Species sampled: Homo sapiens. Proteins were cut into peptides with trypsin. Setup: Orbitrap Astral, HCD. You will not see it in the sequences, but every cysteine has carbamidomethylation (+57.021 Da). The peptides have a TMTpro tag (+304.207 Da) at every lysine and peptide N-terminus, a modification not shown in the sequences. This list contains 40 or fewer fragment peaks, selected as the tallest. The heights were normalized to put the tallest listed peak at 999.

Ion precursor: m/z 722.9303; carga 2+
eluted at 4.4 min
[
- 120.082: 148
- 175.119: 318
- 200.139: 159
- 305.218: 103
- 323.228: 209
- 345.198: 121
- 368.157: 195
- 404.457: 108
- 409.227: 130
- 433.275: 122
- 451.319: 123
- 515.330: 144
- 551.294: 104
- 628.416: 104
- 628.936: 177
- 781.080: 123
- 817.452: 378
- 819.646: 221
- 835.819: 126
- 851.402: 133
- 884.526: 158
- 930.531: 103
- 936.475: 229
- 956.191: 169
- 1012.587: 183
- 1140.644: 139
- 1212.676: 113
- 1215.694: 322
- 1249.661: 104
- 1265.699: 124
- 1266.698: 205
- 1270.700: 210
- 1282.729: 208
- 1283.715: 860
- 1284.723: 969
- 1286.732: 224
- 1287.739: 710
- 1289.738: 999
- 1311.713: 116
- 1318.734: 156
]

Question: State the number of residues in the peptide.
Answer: 9 residues in total.

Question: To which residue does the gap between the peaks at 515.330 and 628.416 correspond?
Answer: The peaks are 113.086 apart, matching leucine or isoleucine (L/I) with residue mass 113.084.

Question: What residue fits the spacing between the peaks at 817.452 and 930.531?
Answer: The gap amounts to 113.079; the matching residue is leucine or isoleucine (L/I) at residue mass 113.084.

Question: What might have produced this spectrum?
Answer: QQQQLLNLR, very high, 99%

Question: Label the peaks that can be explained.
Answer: 175.119: y1, 433.275: b1, 515.330: y4, 628.416: y5, 817.452: b4, 884.526: y7, 930.531: b5, 1012.587: y8, 1140.644: b7-NH3

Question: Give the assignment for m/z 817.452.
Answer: Peak m/z 817.452 -> b4: the first 4 residues (QQQQ), charge 1+.

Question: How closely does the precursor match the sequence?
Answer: Expected m/z 722.9314; deviation -1.5 ppm.

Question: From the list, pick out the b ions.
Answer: b1, b4 and b5.